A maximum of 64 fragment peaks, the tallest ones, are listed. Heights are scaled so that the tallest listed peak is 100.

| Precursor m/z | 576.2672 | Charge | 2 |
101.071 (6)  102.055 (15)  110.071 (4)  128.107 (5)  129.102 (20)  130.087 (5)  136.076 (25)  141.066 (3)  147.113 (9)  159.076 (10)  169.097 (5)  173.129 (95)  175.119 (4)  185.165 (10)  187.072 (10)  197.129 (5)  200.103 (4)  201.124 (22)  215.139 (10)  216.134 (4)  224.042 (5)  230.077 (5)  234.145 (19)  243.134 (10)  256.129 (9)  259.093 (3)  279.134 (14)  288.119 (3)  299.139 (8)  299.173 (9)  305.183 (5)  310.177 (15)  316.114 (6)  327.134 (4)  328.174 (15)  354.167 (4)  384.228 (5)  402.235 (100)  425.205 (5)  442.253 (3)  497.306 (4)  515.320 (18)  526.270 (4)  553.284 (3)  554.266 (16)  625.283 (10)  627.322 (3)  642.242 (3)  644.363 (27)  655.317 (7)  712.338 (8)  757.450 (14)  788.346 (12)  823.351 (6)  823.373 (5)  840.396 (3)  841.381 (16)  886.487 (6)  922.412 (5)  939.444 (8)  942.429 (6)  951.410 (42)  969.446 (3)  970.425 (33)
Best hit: TVYYAEDYK (very strong, 99%)
PTMs: none
Formula: C54H74N10O18
Monoisotopic mass: 1150.5183 Da
Precursor error: +1.4 ppm
Explained intensity: 36%
Bonds covered: 6 of 8
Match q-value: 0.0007
Protein: ComE operon protein 2 (comEB, P32393)
Protein positions: 112-120
Species: Bacillus subtilis
Observed mass: 1150.520 Da
Residues the ladder does not order: T1-V2, A5-E6
Labelled peaks:
147.113: y1
310.177: y2
425.205: y3
625.283: y5
788.346: y6
951.410: y7
201.124: b2
129.102: y1-H2O
130.087: y1-NH3
173.129: a2
316.114: internal AED
102.055: imm. E
136.076: imm. Y

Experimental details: Material from Bacillus subtilis subsp. subtilis str. 168 was analysed. Sample details: strain: 168. Enzyme: trypsin. Source instrument: Q Exactive.